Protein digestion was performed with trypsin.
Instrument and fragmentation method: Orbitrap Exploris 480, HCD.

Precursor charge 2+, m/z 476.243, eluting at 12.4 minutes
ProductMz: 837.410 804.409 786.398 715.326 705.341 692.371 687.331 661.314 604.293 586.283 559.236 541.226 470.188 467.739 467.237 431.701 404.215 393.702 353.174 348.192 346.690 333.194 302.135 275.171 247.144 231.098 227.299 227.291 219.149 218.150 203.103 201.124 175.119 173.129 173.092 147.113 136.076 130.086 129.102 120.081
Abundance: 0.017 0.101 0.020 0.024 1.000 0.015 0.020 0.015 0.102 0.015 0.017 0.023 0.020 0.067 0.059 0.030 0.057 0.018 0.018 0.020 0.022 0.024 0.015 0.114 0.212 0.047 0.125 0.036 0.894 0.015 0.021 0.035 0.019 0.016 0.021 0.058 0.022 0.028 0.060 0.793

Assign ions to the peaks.
120.081 F immonium | 129.102 y1-H2O+ | 130.086 y1-NH3+ | 147.113 y1+ | 201.124 y2-NH3+ | 203.103 int TQ(+0.98)-CO | 218.150 y2+ | 219.149 a2+ | 231.098 int TQ(+0.98) | 247.144 b2+ | 275.171 y3+ | 302.135 int TQ(+0.98)A | 348.192 b3+ | 353.174 y7++ | 393.702 y8-H2O++ | 404.215 y4+ | 467.237 prec-H2O++ | 467.739 prec-H2O++ M+1 | 586.283 y6-H2O+ | 604.293 y6+ | 687.331 y7-H2O+ | 705.341 y7+ | 786.398 y8-H2O+ | 804.409 y8+

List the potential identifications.
FVTQ(+0.98)AEGAK
Confidence: 98%
Close rivals: nothing close

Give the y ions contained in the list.
y1, y2, y3, y4, y6, y7 and y8.

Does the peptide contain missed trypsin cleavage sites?
There are none.

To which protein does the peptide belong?
Apolipoprotein B-100 (APOB, P04114), residues 1035 to 1043.

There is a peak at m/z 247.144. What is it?
The peak at m/z 247.144 is b2+: the first 2 residues (FV), charge 1+.